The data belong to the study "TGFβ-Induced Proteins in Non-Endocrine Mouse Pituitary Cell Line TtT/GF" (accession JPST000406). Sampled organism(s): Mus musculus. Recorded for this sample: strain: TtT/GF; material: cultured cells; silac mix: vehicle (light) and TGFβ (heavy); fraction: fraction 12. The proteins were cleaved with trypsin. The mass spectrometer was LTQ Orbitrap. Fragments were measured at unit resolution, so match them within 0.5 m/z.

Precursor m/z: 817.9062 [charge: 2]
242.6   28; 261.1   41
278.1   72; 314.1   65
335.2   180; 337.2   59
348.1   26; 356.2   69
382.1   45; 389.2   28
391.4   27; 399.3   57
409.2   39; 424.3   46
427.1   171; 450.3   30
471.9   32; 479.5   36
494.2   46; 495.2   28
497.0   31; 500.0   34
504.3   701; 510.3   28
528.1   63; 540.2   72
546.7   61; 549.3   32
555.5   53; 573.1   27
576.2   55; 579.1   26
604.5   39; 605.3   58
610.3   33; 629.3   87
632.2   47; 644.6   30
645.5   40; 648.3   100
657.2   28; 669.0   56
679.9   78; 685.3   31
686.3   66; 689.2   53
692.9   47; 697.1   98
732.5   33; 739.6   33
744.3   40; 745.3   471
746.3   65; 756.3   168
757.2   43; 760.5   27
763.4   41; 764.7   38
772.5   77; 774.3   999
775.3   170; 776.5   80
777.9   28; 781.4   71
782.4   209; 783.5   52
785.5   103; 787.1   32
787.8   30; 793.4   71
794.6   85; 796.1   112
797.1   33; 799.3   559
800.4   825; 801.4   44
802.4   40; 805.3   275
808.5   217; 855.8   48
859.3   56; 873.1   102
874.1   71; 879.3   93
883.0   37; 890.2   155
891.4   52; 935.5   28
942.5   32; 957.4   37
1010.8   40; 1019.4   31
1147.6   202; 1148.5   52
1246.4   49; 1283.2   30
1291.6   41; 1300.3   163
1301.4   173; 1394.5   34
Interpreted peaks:
| m/z | ion |
|---|---|
| 335.2 | y3 |
| 450.3 | y4 |
| 648.3 | y6 |
| 745.3 | y7 |
| 859.3 | y8 |
| 1019.4 | y9 |
| 1147.6 | y11 |
| 389.2 | b3 |
| 890.2 | b8 |
| 528.1 | b5-NH3 |
| 746.3 | y7 13C |
| 891.4 | b8 13C |
| 1148.5 | y11 13C |
Candidate: IQFVGAC[+57.0215]NPPTDPGR[+6.0201] [99%]
PTMs: carbamidomethylation on C7 and a heavy SILAC label on R15
Elemental formula: C64[13C]6H109N21O22S
Theoretical neutral mass: 1633.7978 Da
Share of listed intensity explained: 15%
Backbone bonds with an ion: 8 of 14
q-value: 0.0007
Protein match: Cytoplasmic dynein 1 heavy chain 1 (Dync1h1, Q9JHU4)
Location: 2704-2718
Organism: Mus musculus
Precursor neutral mass: 1633.798 Da